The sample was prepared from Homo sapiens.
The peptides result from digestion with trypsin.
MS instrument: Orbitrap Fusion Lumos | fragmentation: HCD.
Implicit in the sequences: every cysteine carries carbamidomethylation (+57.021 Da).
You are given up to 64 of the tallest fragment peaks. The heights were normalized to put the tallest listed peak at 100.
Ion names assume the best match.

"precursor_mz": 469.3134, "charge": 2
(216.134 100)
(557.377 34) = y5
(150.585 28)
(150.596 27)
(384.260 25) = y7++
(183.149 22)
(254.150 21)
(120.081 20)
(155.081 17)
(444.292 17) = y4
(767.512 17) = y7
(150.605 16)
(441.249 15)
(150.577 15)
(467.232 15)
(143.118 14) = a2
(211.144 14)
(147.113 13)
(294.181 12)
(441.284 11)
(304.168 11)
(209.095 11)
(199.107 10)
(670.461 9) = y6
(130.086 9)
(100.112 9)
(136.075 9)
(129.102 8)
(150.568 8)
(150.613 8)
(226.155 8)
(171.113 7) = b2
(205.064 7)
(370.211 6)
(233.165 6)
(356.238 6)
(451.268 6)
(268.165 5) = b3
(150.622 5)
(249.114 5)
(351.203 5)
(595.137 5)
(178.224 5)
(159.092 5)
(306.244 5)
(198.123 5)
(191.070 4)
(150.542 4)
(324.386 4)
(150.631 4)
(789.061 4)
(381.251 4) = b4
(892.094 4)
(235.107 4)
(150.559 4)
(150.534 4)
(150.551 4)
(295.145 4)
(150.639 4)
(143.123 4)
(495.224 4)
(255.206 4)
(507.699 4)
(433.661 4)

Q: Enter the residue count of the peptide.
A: Length: 9 residues.

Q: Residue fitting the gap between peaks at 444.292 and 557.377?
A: The step is 113.085; leucine or isoleucine (L/I) has residue mass 113.084 and matches it.

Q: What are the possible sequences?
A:
1) GLPILGVLR	0.95

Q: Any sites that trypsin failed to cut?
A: None.

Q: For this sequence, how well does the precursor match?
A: m/z calculated: 469.3133. Resulting error: +0.2 ppm.